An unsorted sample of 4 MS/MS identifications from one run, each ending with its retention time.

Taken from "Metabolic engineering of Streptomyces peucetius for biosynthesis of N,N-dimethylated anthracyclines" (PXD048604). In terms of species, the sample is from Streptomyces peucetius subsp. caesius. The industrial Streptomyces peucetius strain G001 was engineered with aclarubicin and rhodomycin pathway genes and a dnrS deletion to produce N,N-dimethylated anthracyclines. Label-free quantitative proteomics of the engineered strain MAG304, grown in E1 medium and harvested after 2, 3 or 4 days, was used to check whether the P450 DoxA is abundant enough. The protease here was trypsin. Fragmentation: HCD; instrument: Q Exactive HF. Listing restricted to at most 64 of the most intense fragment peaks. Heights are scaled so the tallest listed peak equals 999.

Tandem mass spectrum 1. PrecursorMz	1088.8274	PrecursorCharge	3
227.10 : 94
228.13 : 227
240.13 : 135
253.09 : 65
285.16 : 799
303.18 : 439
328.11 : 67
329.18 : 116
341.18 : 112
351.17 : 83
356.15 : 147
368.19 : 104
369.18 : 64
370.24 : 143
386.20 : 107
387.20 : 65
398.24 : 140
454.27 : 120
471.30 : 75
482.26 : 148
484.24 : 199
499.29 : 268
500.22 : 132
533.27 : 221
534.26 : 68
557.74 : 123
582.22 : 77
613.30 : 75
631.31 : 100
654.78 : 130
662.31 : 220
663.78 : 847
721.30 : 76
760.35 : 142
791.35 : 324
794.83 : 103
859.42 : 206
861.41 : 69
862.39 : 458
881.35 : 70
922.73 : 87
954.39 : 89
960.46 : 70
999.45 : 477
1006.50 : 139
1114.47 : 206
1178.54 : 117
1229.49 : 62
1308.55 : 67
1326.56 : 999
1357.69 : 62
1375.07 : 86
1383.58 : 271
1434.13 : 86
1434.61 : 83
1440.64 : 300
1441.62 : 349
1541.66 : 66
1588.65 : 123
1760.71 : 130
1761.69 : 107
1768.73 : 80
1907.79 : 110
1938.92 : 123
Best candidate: GINLTPEEKFEVFGDFDPDDHAEETEQR (confidence 99%)
Ions assigned: y2 at 303.18; y4 at 533.27; y5 at 662.31; y6 at 791.35; y7 at 862.39; y8 at 999.45; y9 at 1114.47; y9^2+ at 557.74; y10 at 1229.49; y11 at 1326.56; y11^2+ at 663.78; y12^2+ at 721.30; y13 at 1588.65; y13^2+ at 794.83; y15 at 1760.71; y16 at 1907.79; y16^2+ at 954.39; y23^2+ at 1383.58; y24^2+ at 1434.13; b3 at 285.16; b4 at 398.24; b5 at 499.29; b12 at 1357.69; b17 at 1938.92; y11-H2O at 1308.55; y11-H2O^2+ at 654.78; y23-NH3^2+ at 1375.07; b5-NH3 at 482.26; a4 at 370.24; a5 at 471.30; PE internal at 227.10; IN internal at 228.13; DH internal at 253.09; DPD internal at 328.11; NLT internal at 329.18; PEE internal at 356.15; PEEK internal at 484.24; PEEKF internal at 631.31; PEEKFE internal at 760.35
Eluted at 56.3 min

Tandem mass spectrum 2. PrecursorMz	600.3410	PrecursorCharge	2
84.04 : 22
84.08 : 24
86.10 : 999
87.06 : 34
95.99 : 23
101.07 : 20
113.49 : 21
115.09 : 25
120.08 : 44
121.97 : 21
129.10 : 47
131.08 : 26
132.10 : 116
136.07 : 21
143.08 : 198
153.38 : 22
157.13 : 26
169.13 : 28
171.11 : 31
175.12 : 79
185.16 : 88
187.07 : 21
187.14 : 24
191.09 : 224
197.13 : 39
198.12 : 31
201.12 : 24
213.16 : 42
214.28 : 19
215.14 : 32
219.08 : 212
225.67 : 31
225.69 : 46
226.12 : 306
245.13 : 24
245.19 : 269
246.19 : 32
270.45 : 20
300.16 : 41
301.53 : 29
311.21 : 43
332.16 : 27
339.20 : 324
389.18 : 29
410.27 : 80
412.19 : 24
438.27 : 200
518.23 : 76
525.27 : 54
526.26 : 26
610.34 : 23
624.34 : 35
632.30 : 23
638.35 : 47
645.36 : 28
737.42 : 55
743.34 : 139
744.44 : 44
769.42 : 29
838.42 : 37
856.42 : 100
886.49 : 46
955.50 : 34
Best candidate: SMLGEPQLVIL (confidence 99%)
Ions assigned: y1 at 132.10; y2 at 245.19; b2 at 219.08; b3 at 332.16; b4 at 389.18; b5 at 518.23; b7 at 743.34; b8 at 856.42; b9 at 955.50; b8-H2O at 838.42; a2 at 191.09; LG internal at 171.11; LV-CO internal at 185.16; GE internal at 187.07; PQ-CO internal at 198.12; LV internal at 213.16; PQ internal at 226.12; LGE internal at 300.16; PQL internal at 339.20; GEPQ internal at 412.19; PQLV internal at 438.27; imm E-H2O at 84.04; imm L/I at 86.10; imm Q at 101.07
Eluted at 66.3 min

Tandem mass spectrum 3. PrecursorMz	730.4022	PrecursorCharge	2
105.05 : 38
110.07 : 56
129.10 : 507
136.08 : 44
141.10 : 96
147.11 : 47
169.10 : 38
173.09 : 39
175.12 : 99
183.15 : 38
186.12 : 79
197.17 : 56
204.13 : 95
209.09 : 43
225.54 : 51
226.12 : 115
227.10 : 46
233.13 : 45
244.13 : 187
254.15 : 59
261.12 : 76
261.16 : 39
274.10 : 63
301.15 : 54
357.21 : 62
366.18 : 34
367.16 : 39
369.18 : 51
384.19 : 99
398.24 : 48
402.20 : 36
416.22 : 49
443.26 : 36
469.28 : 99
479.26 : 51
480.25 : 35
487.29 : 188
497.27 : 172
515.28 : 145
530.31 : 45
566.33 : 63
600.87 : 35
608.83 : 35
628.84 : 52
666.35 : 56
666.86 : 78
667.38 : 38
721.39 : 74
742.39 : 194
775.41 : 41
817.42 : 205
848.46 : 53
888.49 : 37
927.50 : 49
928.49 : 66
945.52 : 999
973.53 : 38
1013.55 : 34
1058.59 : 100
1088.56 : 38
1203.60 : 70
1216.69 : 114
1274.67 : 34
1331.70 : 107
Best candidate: KN(deam)GTIPYLRPDGK (confidence 99%)
Ions assigned: y1 at 147.11; y2 at 204.13; y4 at 416.22; y7 at 848.46; y8 at 945.52; y9 at 1058.59; y11 at 1216.69; y11^2+ at 608.83; y12 at 1331.70; y12^2+ at 666.35; b2 at 244.13; b3 at 301.15; b4 at 402.20; b5 at 515.28; b7 at 775.41; b8 at 888.49; b11^2+ at 628.84; y1-H2O at 129.10; y2-H2O at 186.12; y8-H2O at 927.50; y8-NH3 at 928.49; b2-H2O at 226.12; b2-NH3 at 227.10; b4-H2O at 384.19; b5-H2O at 497.27; a5 at 487.29; precursor-H2O^2+ at 721.39; PY-CO internal at 233.13; PY internal at 261.12; N(deam)GT internal at 274.10; PYLR internal at 530.31; PYLRPD internal at 742.39; imm Y at 136.08; y12^2+ isotope at 666.86
Eluted at 31.1 min

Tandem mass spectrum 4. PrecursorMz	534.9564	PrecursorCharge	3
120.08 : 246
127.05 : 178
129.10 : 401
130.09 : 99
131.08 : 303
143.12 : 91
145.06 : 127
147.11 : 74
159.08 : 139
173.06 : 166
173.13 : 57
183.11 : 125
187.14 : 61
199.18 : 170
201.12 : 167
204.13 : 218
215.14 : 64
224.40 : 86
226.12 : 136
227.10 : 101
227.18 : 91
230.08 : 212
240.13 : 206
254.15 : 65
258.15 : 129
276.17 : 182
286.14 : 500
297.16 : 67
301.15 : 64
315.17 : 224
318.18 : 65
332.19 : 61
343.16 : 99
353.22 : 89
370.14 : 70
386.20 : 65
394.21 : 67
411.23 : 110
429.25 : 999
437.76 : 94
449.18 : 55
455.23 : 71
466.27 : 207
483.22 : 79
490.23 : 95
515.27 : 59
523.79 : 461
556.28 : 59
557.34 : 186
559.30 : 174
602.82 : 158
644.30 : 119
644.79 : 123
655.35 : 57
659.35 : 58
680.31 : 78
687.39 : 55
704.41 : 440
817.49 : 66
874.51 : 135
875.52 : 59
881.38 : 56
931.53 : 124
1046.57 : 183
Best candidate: GDLLSAN(deam)GGIFKPQGK (confidence 99%)
Ions assigned: y1 at 147.11; y2 at 204.13; y3 at 332.19; y4 at 429.25; y5 at 557.34; y6 at 704.41; y7 at 817.49; y8 at 874.51; y8^2+ at 437.76; y9 at 931.53; y9^2+ at 466.27; y10 at 1046.57; y10^2+ at 523.79; y11^2+ at 559.30; y12^2+ at 602.82; b2 at 173.06; b3 at 286.14; y1-H2O at 129.10; y1-NH3 at 130.09; y3-NH3 at 315.17; y4-H2O at 411.23; y10-NH3^2+ at 515.27; a2 at 145.06; a3 at 258.15; SA-CO internal at 131.08; SA internal at 159.08; LS-CO internal at 173.13; LS-H2O internal at 183.11; LL-CO internal at 199.18; LS internal at 201.12; PQ internal at 226.12; LL internal at 227.18; N(deam)GG internal at 230.08; FK internal at 276.17; N(deam)GGI internal at 343.16; imm F at 120.08
Eluted at 44.9 min